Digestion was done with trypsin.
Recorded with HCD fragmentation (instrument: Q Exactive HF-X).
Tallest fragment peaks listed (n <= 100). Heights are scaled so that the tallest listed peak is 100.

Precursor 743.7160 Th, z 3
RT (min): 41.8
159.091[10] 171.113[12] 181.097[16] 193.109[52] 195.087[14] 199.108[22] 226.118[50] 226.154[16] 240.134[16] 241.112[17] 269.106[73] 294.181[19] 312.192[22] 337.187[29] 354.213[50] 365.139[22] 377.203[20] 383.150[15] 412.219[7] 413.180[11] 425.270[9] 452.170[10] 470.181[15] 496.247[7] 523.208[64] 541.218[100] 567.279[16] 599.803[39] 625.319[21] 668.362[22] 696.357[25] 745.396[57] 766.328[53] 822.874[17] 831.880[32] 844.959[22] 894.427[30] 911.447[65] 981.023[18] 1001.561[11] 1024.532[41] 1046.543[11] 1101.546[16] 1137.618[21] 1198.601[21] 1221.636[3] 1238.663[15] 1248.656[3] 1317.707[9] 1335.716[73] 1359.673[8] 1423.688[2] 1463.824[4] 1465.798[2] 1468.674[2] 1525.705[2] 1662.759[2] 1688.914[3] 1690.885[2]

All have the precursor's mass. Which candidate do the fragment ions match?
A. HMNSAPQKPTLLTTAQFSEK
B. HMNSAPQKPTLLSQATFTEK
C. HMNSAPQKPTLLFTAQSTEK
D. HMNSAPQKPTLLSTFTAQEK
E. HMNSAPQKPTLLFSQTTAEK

B

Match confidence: high, 99%
Matched peaks: 171.113 = internal-PT-28; 181.097 = internal-PT-18; 199.108 = internal-PT; 226.118 = internal-PQ; 226.154 = internal-KP; 241.112 = a2; 269.106 = b2; 294.181 = internal-PTL-18; 312.192 = internal-PTL; 354.213 = internal-PQK; 365.139 = b3-18; 377.203 = y3; 383.150 = b3; 452.170 = b4-18; 470.181 = b4; 496.247 = b9^2+; 523.208 = b5-18; 541.218 = b5; 625.319 = y5; 668.362 = y12^2+; 696.357 = y6; 766.328 = b7; 844.959 = y15^2+; 894.427 = b8; 911.447 = y8; 981.023 = y18^2+; 1024.532 = y9; 1046.543 = y19^2+; 1137.618 = y10; 1221.636 = y11-17; 1238.663 = y11; 1317.707 = y12-18; 1335.716 = y12; 1463.824 = y13; 1688.914 = y15